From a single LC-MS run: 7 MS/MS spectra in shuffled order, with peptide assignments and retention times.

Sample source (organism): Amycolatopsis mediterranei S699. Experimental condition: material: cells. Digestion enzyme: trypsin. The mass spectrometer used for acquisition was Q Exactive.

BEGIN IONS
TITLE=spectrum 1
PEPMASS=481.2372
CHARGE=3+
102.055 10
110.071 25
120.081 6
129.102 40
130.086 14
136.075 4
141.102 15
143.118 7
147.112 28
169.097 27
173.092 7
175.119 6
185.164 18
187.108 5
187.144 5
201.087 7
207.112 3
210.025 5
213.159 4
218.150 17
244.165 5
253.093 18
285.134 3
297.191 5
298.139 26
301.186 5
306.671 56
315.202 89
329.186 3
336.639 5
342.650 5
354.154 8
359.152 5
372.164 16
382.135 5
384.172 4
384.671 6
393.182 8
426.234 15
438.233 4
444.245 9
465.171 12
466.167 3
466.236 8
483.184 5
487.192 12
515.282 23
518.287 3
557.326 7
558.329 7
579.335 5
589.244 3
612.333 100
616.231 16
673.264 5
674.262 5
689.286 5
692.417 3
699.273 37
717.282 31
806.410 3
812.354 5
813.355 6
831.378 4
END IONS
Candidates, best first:
#1 SFHDETLPAEPAK [99%]
Marked peaks: 612.333 (y6), 315.202 (y3), 306.671 (y6^2), 129.102 (y1-H2O), 699.273 (b6-H2O), 717.282 (b6), 147.112 (y1), 169.097 (internal PA), 298.139 (internal PAE), 110.071 (imm. H), 515.282 (y5), 253.093 (internal HD), 218.150 (y2), 616.231 (b5), 372.164 (b3), 426.234 (y4-H2O), 141.102 (internal PA-CO), 130.086 (y1-NH3), 487.192 (b4), 102.055 (imm. E), 444.245 (y4), 354.154 (b3-H2O), 201.087 (internal AE), 173.092 (internal AE-CO), 120.081 (imm. F), 689.286 (a6), 812.354 (b7-H2O), 382.135 (internal HDE), 483.184 (internal HDET), 297.191 (y3-H2O), 207.112 (a2), 285.134 (internal FH)
tR = 38.0 min

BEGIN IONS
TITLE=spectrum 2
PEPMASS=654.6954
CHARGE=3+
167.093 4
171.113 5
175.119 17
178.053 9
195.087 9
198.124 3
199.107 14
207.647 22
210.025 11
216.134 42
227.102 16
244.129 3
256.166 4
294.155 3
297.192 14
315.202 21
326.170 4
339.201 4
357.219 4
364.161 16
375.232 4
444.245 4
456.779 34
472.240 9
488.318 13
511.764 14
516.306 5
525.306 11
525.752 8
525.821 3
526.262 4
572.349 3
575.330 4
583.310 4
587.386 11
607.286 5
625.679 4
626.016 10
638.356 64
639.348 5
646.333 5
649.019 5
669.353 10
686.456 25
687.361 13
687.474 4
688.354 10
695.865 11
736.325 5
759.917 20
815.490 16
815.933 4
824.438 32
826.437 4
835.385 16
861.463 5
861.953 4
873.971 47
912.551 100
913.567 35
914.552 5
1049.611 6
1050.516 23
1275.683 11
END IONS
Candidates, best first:
#1 SKVEKDPEHPEVVLTVR [99%]
Marked peaks: 912.551 (y8), 638.356 (y11^2), 873.971 (y15^2), 216.134 (b2), 456.779 (y8^2), 824.438 (y14^2), 686.456 (y6), 1050.516 (b9), 315.202 (b3), 759.917 (y13^2), 175.119 (y1), 227.102 (internal PE), 364.161 (internal PEH), 815.490 (y7), 199.107 (b2-NH3), 297.192 (b3-H2O), 488.318 (y4), 687.361 (b6), 587.386 (y5), 695.865 (y12^2), 525.306 (y9^2), 688.354 (b12^2), 669.353 (b6-H2O), 626.016 (y16^3 isotope), 472.240 (internal VEKD), 1049.611 (y9), 516.306 (y9-H2O^2), 649.019 (parent-NH3^3), 625.679 (y16^3), 444.245 (b4), 815.933 (y14-NH3^2), 375.232 (y3), 357.219 (y3-H2O), 326.170 (internal PEV), 198.124 (b2-H2O), 244.129 (internal KD)
tR = 31.7 min

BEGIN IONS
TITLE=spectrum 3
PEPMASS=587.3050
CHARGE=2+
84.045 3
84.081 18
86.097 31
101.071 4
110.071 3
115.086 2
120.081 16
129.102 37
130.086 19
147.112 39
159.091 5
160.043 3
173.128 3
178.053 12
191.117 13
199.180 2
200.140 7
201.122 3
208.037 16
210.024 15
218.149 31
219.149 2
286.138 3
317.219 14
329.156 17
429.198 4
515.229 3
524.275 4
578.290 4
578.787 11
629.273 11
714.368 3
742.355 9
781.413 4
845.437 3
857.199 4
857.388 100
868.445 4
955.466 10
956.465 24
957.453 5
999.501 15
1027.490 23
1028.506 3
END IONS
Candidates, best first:
#1 RGDWGGLDVAK [99%]
Marked peaks: 857.388 (b8), 147.112 (y1), 129.102 (y1-H2O), 86.097 (imm. L/I), 218.149 (y2), 956.465 (b9), 1027.490 (b10), 130.086 (y1-NH3), 84.081 (imm. K-NH3), 329.156 (b3), 999.501 (y10-H2O), 317.219 (y3), 629.273 (b6), 578.787 (parent-NH3^2), 742.355 (b7), 200.140 (y2-H2O), 159.091 (imm. W), 578.290 (parent-H2O^2), 429.198 (b8^2), 714.368 (a7), 201.122 (y2-NH3), 515.229 (b4), 845.437 (y8), 286.138 (internal GLD)
tR = 34.7 min

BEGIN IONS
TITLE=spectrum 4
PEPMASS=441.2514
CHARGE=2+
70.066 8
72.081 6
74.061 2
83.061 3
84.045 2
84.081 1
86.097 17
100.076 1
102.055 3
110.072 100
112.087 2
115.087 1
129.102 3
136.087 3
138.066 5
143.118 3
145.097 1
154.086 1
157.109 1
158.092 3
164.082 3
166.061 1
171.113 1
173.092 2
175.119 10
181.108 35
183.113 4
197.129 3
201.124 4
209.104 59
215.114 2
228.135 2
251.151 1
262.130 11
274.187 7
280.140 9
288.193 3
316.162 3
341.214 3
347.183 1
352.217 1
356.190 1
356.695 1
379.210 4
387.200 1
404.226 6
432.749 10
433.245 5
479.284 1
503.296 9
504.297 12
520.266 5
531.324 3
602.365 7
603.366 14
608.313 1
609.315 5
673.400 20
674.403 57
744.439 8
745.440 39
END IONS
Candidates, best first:
#1 HAAVVATGR [99%]
Marked peaks: 110.072 (imm. H), 209.104 (b2), 181.108 (a2), 673.400 (y7), 262.130 (b3-H2O), 175.119 (y1), 503.296 (y5), 280.140 (b3), 744.439 (y8), 602.365 (y6), 404.226 (y4), 72.081 (imm. V), 379.210 (b4), 158.092 (y1-NH3), 143.118 (internal AV-CO), 316.162 (y3-NH3), 112.087 (imm. R-NH3), 74.061 (imm. T), 215.114 (y2-NH3), 173.092 (internal AT), 387.200 (y4-NH3), 157.109 (y1-H2O), 171.113 (internal AV), 145.097 (internal AT-CO)
tR = 21.2 min

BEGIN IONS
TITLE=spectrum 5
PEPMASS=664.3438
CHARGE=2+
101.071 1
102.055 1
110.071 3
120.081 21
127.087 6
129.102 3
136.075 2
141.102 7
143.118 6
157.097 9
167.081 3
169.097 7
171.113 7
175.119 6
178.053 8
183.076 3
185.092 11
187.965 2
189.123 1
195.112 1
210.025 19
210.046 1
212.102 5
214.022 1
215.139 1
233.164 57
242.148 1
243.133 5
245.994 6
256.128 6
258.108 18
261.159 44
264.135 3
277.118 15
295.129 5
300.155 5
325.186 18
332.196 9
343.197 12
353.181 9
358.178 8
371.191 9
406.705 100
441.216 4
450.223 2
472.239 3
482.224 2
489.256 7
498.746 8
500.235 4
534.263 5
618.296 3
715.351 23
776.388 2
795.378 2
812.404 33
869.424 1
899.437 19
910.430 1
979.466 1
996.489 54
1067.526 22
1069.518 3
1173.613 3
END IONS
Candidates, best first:
#1 FIAPSPPEGAWR [99%]
Marked peaks: 406.705 (y7^2), 233.164 (a2), 996.489 (y9), 261.159 (b2), 812.404 (y7), 715.351 (y6), 1067.526 (y10), 120.081 (imm. F), 899.437 (y8), 258.108 (internal EGA), 185.092 (internal PS), 157.097 (internal PS-CO), 353.181 (internal APSP), 332.196 (b3), 358.178 (y6^2), 498.746 (y9^2), 169.097 (internal AP), 489.256 (y4), 141.102 (internal AP-CO), 175.119 (y1), 256.128 (internal APS), 534.263 (y10^2), 441.216 (y8-H2O^2), 618.296 (y5), 167.081 (internal PS-H2O), 450.223 (y8^2), 795.378 (y7-NH3), 102.055 (imm. E), 979.466 (y9-NH3), 195.112 (internal PP)
tR = 42.6 min

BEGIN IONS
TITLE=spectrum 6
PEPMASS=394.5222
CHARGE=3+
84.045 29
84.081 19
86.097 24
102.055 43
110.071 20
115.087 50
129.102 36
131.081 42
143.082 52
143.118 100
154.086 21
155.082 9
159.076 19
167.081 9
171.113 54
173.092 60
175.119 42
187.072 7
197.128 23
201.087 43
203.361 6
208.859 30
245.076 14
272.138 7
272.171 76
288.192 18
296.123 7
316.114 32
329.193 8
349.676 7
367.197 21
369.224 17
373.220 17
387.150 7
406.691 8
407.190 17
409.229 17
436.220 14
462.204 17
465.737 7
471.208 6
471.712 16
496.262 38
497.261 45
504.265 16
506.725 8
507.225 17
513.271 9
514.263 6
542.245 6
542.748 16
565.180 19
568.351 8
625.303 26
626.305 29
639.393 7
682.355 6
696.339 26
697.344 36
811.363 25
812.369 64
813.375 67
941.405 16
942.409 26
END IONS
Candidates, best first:
#1 VAAEDAESHPR [99%]
Marked peaks: 143.118 (a2), 272.171 (y2), 171.113 (b2), 102.055 (imm. E), 175.119 (y1), 496.262 (y4), 316.114 (internal AED), 84.045 (imm. E-H2O), 696.339 (y6), 625.303 (y5), 811.363 (y7), 110.071 (imm. H), 409.229 (y3), 387.150 (internal AAED)
tR = 20.9 min

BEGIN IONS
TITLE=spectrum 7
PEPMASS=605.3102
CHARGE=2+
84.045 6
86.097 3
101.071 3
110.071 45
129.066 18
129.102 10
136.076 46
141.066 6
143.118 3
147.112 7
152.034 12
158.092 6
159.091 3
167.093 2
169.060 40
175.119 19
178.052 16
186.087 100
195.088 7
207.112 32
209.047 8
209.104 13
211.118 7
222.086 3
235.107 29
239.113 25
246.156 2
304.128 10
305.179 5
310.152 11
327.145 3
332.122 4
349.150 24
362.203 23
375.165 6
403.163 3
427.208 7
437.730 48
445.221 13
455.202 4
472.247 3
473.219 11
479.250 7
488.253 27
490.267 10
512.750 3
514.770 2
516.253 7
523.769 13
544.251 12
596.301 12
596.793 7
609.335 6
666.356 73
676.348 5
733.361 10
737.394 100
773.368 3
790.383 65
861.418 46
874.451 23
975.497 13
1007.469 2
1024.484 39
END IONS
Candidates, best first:
#1 YATHAGSYLAR [90%]
Marked peaks: 737.394 (y7), 666.356 (y6), 437.730 (y8^2), 136.076 (imm. Y), 110.071 (imm. H), 207.112 (a2), 235.107 (b2), 488.253 (y9^2), 239.113 (internal TH), 874.451 (y8), 175.119 (y1), 129.066 (internal AG), 209.104 (internal HA), 445.221 (a4), 975.497 (y9), 523.769 (y10^2), 544.251 (b5), 596.301 (parent-H2O^2), 310.152 (internal ATH), 473.219 (b4), 516.253 (a5), 596.793 (parent-NH3^2), 211.118 (internal TH-CO), 479.250 (y9-H2O^2), 158.092 (y1-NH3), 609.335 (y5), 455.202 (b4-H2O), 101.071 (internal AG-CO), 86.097 (imm. L/I), 514.770 (y10-H2O^2), 246.156 (y2)
Another precursor seems to contribute: GQYAGGWQGGTK [z=2] - 147.112 (y1), 186.087 (b2), 305.179 (y3), 349.150 (b3), 362.203 (y4), 733.361 (y7), 790.383 (y8), 861.418 (y9), 1024.484 (y10)
tR = 28.6 min